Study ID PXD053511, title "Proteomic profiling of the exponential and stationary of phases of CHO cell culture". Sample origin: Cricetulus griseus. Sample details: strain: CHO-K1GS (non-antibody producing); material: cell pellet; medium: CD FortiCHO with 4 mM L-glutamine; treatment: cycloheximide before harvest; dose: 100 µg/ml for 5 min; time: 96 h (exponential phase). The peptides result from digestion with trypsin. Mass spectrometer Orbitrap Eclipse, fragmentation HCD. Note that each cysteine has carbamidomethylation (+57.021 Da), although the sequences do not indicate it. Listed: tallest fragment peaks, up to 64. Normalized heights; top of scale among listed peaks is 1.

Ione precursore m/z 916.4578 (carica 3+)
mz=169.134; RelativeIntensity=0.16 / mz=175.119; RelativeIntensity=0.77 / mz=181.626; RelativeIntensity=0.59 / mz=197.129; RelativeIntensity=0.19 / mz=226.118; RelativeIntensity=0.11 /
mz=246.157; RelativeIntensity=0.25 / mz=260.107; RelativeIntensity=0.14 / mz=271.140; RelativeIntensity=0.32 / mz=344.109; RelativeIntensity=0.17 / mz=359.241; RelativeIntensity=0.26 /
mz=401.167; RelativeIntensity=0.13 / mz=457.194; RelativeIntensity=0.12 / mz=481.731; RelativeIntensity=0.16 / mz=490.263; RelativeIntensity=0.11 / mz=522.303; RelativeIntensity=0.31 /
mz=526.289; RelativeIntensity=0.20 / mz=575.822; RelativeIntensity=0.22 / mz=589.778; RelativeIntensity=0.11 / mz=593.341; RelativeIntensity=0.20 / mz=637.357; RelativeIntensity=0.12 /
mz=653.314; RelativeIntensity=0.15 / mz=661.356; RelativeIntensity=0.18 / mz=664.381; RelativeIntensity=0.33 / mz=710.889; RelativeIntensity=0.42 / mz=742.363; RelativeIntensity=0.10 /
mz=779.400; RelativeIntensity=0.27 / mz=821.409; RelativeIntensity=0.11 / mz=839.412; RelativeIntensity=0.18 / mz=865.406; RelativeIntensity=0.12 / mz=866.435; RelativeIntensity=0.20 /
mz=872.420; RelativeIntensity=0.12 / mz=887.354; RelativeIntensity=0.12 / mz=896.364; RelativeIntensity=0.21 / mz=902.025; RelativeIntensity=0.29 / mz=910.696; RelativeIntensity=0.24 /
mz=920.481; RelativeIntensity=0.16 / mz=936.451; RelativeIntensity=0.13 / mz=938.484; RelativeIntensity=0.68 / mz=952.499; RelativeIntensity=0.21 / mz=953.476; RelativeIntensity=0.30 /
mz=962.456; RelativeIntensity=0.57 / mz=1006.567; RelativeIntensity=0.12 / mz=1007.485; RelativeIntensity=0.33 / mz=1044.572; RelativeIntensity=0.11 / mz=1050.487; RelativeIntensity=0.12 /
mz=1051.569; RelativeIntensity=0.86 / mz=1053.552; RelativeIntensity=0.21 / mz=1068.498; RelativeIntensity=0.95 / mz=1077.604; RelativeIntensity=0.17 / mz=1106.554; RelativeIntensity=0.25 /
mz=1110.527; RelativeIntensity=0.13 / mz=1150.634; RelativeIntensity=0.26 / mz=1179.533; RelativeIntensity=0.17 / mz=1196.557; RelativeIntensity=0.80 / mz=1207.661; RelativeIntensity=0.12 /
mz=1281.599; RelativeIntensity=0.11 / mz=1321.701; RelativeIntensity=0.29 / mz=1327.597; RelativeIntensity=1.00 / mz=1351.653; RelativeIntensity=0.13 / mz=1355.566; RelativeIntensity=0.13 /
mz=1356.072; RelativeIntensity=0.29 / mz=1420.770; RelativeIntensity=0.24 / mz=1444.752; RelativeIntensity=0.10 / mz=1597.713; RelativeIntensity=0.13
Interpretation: VPPETIDSVIVGNVMQS(+27.99)SSDAAYLAR
P(correct): 0.80
Alternative assignments: something else (confidence 0.20)
Identified fragments: 169.134 a(2), 175.119 y(1), 197.129 b(2), 246.157 y(2), 260.107 internal MQ, 271.140 internal VGN, 359.241 y(3), 522.303 y(4), 589.778 y(11)-H2O++, 593.341 y(5), 637.357 b(6), 653.314 internal PPETID, 664.381 y(6), 779.400 y(7), 821.409 b(8)-H2O, 839.412 b(8), 866.435 y(8), 920.481 b(9)-H2O, 936.451 y(9)-NH3, 938.484 b(9), 953.476 y(9), 1050.487 y(10)-H2O, 1051.569 b(10), 1068.498 y(10), 1150.634 b(11), 1179.533 y(11)-NH3, 1196.557 y(11), 1207.661 b(12), 1321.701 b(13), 1327.597 y(12), 1420.770 b(14)